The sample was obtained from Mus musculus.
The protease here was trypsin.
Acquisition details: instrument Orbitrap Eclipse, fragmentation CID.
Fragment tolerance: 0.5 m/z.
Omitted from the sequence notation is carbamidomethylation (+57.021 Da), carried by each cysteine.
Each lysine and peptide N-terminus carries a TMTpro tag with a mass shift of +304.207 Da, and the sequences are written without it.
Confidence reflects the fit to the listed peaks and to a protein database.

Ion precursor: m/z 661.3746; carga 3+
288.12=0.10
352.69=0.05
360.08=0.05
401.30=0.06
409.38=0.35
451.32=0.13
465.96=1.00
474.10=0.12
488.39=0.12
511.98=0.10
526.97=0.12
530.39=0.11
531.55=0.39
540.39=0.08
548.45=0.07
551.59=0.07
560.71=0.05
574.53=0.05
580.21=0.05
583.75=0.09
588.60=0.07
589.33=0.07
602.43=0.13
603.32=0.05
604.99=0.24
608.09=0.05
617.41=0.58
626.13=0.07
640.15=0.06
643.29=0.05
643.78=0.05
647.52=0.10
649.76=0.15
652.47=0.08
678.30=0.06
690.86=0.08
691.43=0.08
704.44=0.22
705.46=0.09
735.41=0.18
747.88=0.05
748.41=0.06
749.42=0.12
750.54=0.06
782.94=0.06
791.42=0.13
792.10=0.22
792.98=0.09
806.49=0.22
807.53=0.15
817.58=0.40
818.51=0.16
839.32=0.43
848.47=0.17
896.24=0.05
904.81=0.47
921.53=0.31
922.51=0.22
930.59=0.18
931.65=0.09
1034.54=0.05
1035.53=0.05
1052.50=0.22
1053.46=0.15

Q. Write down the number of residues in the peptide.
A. 15 residues in total.

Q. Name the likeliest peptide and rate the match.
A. TQLGLLMDGFNSLLR
Assignment confidence: high, 99%

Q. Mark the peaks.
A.
- 465.96: b6++
- 617.41: b9++
- 904.81: b14++
- 839.32: b13-H2O++
- 817.58: b5
- 531.55: b7++
- 409.38: b5++
- 921.53: y8
- 806.49: y7
- 1052.50: y9
- 704.44: b4
- 922.51: y8 isotope
- 930.59: b6
- 818.51: b5 isotope
- 1053.46: y9 isotope
- 807.53: y7 isotope
- 791.42: b12++
- 602.43: y5
- 526.97: y9++
- 749.42: y6
- 488.39: y4
- 647.52: b3
- 288.12: y2
- 583.75: y10++
- 931.65: b6 isotope
- 705.46: b4 isotope
- 690.86: b10++
- 640.15: y11++
- 401.30: y3
- 750.54: y6 isotope
- 1035.53: y9-NH3
- 1034.54: y9-H2O
- 603.32: y5 isotope
- 747.88: b11++

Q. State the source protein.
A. Phosphatidylinositol-3-phosphatase SAC1 (Sacm1l, Q9EP69), residues 466 to 480.

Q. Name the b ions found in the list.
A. b3, b4, b5, b6, b7, b9, b10, b11, b12 and b14.